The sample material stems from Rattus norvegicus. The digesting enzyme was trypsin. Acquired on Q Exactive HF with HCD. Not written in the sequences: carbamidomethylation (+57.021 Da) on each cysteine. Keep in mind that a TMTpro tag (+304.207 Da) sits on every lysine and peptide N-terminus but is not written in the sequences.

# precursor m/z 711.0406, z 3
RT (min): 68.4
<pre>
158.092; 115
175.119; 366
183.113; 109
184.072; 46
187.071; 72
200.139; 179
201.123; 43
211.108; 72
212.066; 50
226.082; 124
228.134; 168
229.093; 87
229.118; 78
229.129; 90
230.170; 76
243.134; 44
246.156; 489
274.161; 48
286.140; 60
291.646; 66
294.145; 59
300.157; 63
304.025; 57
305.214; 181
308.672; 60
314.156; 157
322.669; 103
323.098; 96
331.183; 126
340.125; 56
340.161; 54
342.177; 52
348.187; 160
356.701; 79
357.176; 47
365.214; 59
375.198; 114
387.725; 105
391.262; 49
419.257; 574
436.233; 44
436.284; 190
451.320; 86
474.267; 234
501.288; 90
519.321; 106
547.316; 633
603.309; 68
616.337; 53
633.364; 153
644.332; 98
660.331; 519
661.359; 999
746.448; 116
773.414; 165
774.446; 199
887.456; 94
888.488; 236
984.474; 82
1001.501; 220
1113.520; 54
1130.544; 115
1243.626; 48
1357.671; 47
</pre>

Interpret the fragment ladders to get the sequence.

Precursor at m/z 711.0406 and 3+, hence neutral mass 2130.100 Da.

y ions in order from the C-terminus, measured from water plus a proton (19.018):
y1 175.119: +156.101 = R
y2 246.156: +71.037 = A
y3 375.198: +129.042 = E
y4 474.267: +99.069 = V
y5 603.309: +129.042 = E
y6 660.331: +57.022 = G
y7 773.414: +113.083 = L/I
y8 887.456: +114.042 = N
y9 1001.501: +114.045 = N
y10 1130.544: +129.043 = E
y11 1243.626: +113.082 = L/I
y12 1357.671: +114.045 = N
Delta (MH+ - last y): 773.44 = a gap, left open

b series read N-terminus first; origin at a proton (1.007):
b1 419.257: +418.250 = N with the terminal +304.21
b2 547.316: +128.059 = Q
b3 661.359: +114.043 = N
b4 774.446: +113.087 = L/I
b5 888.488: +114.042 = N

The matched peptide is NQNINLENNLGEVEAR, calculated mass 2130.099 Da. Note that the steps do not separate L from I.

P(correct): 99%
Annotated peaks: 661.359 -> b(3), 547.316 -> b(2), 419.257 -> b(1), 660.331 -> y(6), 246.156 -> y(2), 175.119 -> y(1), 888.488 -> b(5), 474.267 -> y(4), 1001.501 -> y(9), 774.446 -> b(4), 305.214 -> cleaved tag, 200.139 -> internal NI-CO, 228.134 -> internal NI, 773.414 -> y(7), 633.364 -> a(3), 746.448 -> a(4), 158.092 -> y(1)-NH3, 1130.544 -> y(10), 375.198 -> y(3), 519.321 -> a(2), 644.332 -> b(3)-NH3, 887.456 -> y(8), 229.129 -> y(2)-NH3, 229.093 -> internal NN, 984.474 -> y(9)-NH3, 229.118 -> internal EV, 211.108 -> internal EV-H2O, 187.071 -> internal GE, 603.309 -> y(5), 300.157 -> internal LGE, 286.140 -> internal GEV, 1113.520 -> y(10)-NH3, 342.177 -> internal NIN, 391.262 -> a(1), 1243.626 -> y(11), 1357.671 -> y(12), 357.176 -> internal NLE, 243.134 -> internal LE, 201.123 -> internal EV-CO